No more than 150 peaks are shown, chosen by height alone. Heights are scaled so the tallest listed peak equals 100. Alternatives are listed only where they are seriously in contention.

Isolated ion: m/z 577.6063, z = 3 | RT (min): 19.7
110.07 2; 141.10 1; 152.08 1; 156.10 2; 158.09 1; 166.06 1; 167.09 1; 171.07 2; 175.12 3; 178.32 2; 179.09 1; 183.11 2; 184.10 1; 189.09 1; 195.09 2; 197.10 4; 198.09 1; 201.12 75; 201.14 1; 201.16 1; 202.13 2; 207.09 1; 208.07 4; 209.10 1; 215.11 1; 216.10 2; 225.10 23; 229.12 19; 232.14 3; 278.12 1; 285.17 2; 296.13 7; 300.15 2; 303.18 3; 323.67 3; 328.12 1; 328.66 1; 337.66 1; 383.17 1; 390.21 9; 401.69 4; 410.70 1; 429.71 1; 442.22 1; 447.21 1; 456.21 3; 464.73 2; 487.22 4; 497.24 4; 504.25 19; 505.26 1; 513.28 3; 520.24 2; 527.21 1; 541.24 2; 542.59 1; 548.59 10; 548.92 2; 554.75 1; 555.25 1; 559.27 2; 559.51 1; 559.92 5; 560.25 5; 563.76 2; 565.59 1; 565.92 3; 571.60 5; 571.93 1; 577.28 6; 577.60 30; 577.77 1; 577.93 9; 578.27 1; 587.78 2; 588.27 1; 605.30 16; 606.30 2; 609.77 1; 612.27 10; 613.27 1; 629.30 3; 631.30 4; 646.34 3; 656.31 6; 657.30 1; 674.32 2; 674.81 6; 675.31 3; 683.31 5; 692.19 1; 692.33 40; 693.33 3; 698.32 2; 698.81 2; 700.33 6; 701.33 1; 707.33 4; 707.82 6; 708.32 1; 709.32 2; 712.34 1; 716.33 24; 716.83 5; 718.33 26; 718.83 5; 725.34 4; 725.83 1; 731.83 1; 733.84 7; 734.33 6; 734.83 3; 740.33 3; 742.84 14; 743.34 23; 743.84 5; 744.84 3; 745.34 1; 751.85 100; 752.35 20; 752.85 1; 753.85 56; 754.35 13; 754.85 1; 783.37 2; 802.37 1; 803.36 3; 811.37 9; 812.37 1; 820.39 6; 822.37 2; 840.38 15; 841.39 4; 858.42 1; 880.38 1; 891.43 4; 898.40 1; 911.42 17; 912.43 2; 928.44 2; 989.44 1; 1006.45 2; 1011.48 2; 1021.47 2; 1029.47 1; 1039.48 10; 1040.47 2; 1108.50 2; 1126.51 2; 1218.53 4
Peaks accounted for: y_1-NH3+ = 158.09, int ST-H2O = 171.07, y_1+ = 175.12, int ST = 189.09, int QS-H2O = 198.09, a_2+ = 201.12, a_2+ 13C = 202.13, y_2-NH3+ = 215.11, int QS = 216.10, b_2+ = 229.12, y_2+ = 232.14, y_3-H2O+ = 285.17, b_3+ = 300.15, y_3+ = 303.18, int PDD = 328.12, y_7-H2O++ = 337.66, y_4+ = 390.21, y_8-H2O++ = 401.69, y_8++ = 410.70, b_9++ = 456.21, y_5-NH3+ = 487.22, y_5+ = 504.25, y_5+ 13C = 505.26, b_5+ = 513.28, b_10++ = 520.24, int PDDAQ = 527.21, b_11-H2O++ = 554.75, b_11-H2O++ 13C = 555.25, b_11++ = 563.76, precursor-H2O+++ = 571.60, precursor-H2O+++ 13C = 571.93, y_6-NH3+ = 588.27, y_6+ = 605.30, y_6+ 13C = 606.30, y_12++ = 609.77, y_7-H2O+ = 674.32, y_7+ = 692.33, y_7+ 13C = 693.33, y_14-H2O++ = 707.33, y_14-NH3++ = 707.82, y_14-NH3++ 13C = 708.32, y_14++ = 716.33, y_14++ 13C = 716.83, y_15-H2O++ = 742.84, y_15-NH3++ = 743.34, y_15-NH3++ 13C = 743.84, y_15++ = 751.85, y_15++ 13C = 752.35, y_15++ 13C2 = 752.85, y_8-NH3+ = 803.36, y_8+ = 820.39, b_8-H2O+ = 822.37, b_8+ = 840.38, b_8+ 13C = 841.39, y_9+ = 891.43, b_9+ = 911.42, b_9+ 13C = 912.43, y_10+ = 1006.45, a_10+ = 1011.48, b_10-H2O+ = 1021.47, b_10+ = 1039.48, b_10+ 13C = 1040.47, b_11-H2O+ = 1108.50, b_11+ = 1126.51, y_12+ = 1218.53
Call: DLAGRPDDAQSTNSAGR - very strong, 99%
Mods: none
Formula: C67H111N25O29
Theoretical neutral mass: 1729.7980 Da
Precursor error: -0.5 ppm
Matched intensity: 59%
Bond coverage: 13 of 16
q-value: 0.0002
Source protein: BY PROTMAP: gi|472588587|gb|EMS26059.1| AGC/YANK protein kinase [Rhodosporidium toruloides NP11] gi|647396376|emb|CDR38506.1| RHTO0S03e10264g1_1 [Rhodosporidium toruloides] (FGENESH: predicted gene_1.447, A0A0K3CBR7)
Organism: Rhodotorula toruloides
Further peaks fit a co-eluting peptide: SHASSSGASTPDEWRR, charge 3, m/z 577.60; its peaks: b_2+ = 225.10, b_3+ = 296.13, b_4+ = 383.17, y_4+ = 646.34, y_6+ = 858.42

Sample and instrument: The study covers Yarrowia lipolytica and Rhodotorula toruloides. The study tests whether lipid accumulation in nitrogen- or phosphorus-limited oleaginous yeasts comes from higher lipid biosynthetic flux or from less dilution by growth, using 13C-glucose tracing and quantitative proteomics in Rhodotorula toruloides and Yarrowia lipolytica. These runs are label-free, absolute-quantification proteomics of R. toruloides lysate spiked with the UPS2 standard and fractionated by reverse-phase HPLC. Conditions of this sample: strain: IFO0880; material: cells; method: label-free data-dependent acquisition, Orbitrap Fusion Lumos. The protease here was trypsin. Ion dissociation was performed by HCD.